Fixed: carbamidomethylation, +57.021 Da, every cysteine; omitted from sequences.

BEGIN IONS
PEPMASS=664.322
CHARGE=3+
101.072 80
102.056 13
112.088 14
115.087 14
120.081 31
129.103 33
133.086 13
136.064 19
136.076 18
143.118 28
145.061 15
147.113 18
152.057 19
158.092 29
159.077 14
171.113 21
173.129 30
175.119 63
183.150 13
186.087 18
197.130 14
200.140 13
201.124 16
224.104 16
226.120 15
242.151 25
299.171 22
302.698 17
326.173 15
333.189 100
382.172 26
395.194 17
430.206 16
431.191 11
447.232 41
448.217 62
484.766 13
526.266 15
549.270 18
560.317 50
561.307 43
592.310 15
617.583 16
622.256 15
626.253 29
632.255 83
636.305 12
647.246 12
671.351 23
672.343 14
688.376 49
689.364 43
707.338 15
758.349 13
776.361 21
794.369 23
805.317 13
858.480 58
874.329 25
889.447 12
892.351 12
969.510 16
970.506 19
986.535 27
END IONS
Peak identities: 101.07 = immonium Q; 112.09 = immonium R-NH3; 158.09 = y1-NH3; 159.08 = b2; 175.12 = y1; 299.17 = internal IQG; 326.17 = internal PLD; 333.19 = y3; 382.17 = b5-H3PO4; 430.21 = y4-NH3; 447.23 = y4; 484.77 = y9-H2O 2+; 560.32 = y5; 592.31 = b7-H3PO4; 647.25 = internal PGS(+79.97)PLD; 671.35 = y6-NH3; 672.34 = y6-NH3 iso1; 688.38 = y6; 707.34 = b8-H3PO4; 794.37 = b9-H3PO4; 805.32 = b8; 858.48 = y8; 874.33 = b9-H2O; 892.35 = b9; 969.51 = y9-NH3; 970.51 = y9-NH3 iso1; 986.54 = y9
Putative peptide: TGPGS(+79.97)PLDSIQGLQLNGTR
Conf.: very likely, 95%
Next best: nothing close
Chemical formula: C80H136N25O32P | Calculated mass: 1989.9521 Da | Share of listed intensity explained: 49% | Residues the ladder does not order: T1-G2, P3-D8, G12-L13, G17-T18

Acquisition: Species sampled: Neurospora crassa. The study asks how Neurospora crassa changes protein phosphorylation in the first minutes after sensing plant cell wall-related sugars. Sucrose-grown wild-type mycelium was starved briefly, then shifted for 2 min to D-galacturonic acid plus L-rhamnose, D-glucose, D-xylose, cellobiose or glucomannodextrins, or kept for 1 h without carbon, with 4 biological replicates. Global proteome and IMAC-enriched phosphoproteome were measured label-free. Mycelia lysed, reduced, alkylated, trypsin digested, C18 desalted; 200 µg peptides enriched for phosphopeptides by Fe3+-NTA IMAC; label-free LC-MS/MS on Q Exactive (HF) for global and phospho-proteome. Conditions of this sample: strain: FGSC 2489; genotype: wild type; medium: Vogel's salts, pre-grown on 2% sucrose; treatment: no carbon; time: 1 hour; extract: IMAC phosphopeptide enrichment.